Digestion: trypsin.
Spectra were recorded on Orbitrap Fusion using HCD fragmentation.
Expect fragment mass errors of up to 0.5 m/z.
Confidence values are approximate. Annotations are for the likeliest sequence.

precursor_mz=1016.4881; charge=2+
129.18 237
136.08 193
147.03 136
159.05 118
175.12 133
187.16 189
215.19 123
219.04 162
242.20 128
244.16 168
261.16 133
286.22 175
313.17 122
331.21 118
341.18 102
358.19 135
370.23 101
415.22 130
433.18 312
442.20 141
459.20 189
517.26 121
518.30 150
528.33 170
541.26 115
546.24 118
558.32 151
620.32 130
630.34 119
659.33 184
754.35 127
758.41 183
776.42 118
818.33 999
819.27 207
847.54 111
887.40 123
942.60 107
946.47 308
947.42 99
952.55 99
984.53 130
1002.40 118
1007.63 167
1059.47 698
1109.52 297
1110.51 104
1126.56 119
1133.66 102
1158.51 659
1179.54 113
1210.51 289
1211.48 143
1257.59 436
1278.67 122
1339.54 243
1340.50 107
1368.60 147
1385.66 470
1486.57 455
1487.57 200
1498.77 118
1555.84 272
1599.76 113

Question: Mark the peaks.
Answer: y1 (175.12), y8 (818.33), y9 (946.47), y10 (1109.52), y11 (1210.51), y12 (1339.54), y13 (1486.57), y14 (1599.76), b2 (215.19), b3 (286.22), b4 (433.18), b5 (546.24), b12 (1368.60), b4-H2O (415.22), b5-H2O (528.33), a2 (187.16), a5 (518.30), precursor-H2O++ (1007.63), imm. Y (136.08), y8 M+1 (819.27), y9 M+1 (947.42), y10 M+1 (1110.51), y11 M+1 (1211.48), y12 M+1 (1340.50), y13 M+1 (1487.57)

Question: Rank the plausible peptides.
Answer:
- TLAM(ox)IFETYQPGTTTGER, 99%

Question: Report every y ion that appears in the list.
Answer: y1, y8, y9, y10, y11, y12, y13 and y14.

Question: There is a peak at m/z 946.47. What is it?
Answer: The annotation at m/z 946.47 is y9, which stands for the last 9 residues (QPGTTTGER), charge 1+.